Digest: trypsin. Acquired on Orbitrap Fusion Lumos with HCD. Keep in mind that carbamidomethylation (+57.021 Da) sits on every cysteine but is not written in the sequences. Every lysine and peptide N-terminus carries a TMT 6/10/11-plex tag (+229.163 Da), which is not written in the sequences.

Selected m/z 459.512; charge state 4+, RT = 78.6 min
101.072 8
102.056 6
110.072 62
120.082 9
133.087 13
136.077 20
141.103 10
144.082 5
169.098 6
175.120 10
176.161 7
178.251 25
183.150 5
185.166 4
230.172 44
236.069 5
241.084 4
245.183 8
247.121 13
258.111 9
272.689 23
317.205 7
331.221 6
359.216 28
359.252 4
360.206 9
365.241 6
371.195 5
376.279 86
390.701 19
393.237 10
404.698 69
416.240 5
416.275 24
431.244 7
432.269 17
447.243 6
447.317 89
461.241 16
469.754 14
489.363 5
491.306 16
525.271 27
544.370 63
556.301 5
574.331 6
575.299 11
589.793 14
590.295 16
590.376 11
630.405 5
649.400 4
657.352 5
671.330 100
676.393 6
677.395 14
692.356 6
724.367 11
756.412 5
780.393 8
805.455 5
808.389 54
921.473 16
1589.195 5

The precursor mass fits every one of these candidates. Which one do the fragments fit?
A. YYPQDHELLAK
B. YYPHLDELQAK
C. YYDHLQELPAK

C, peptide YYDHLQELPAK.

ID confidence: near certain
Explained peaks: b3 at 671.33, y2 at 447.32, y1 at 376.28, b4++ at 404.70, y3 at 544.37, immonium H at 110.07, b4 at 808.39, cleaved tag at 230.17, b6++ at 525.27, y3++ at 272.69, immonium Y at 136.08, b5++ at 461.24, b7++ isotope at 590.30, b5 at 921.47, b7++ at 589.79, internal PA-CO at 141.10, b1 at 393.24, internal QE at 258.11, immonium Q at 101.07, a4 at 780.39, immonium E at 102.06, internal PA at 169.10, a1 at 365.24, internal LQE at 371.20, b2 at 556.30, y1-NH3 at 359.25